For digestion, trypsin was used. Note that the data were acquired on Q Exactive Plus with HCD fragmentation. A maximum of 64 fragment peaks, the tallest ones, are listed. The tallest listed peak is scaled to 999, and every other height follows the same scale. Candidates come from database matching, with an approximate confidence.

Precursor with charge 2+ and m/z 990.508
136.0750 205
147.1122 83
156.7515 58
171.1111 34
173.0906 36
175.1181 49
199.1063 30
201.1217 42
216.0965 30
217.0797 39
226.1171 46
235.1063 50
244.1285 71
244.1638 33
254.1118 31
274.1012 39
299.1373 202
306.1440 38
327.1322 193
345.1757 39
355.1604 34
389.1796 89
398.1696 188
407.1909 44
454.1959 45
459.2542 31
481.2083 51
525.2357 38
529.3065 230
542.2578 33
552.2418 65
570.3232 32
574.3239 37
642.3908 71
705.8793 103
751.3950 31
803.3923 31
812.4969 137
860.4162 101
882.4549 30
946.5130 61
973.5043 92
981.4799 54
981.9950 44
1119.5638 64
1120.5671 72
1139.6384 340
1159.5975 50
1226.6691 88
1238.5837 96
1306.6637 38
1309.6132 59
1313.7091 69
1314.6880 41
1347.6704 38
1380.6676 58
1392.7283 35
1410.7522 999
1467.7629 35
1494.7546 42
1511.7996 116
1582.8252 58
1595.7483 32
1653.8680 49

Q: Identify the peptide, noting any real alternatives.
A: YYAATPSSPTEGLLPSVAR (prob. 99%)

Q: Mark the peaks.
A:
y1 175.1181
y5 529.3065
y6 642.3908
y8 812.4969
y11 1139.6384
y11^2 570.3232
y12 1226.6691
y13 1313.7091
y14 1410.7522
y14^2 705.8793
y15 1511.7996
y16 1582.8252
y17 1653.8680
b2 327.1322
b3 398.1696
b5-H2O 552.2418
a2 299.1373
precursor-NH3^2 981.9950
int. GL 171.1111
int. AT 173.0906
int. TP 199.1063
int. AAT-H2O 226.1171
int. YA 235.1063
int. AAT 244.1285
int. YAA 306.1440
int. YAAT 407.1909
Imm-Y 136.0750
Probable second peptide in the scan: AISESDAFSVIGGGDSAAAVR (2+), giving y6 574.3239, y9 803.3923, y10 860.4162, y11 973.5043, y13 1159.5975, y14 1306.6637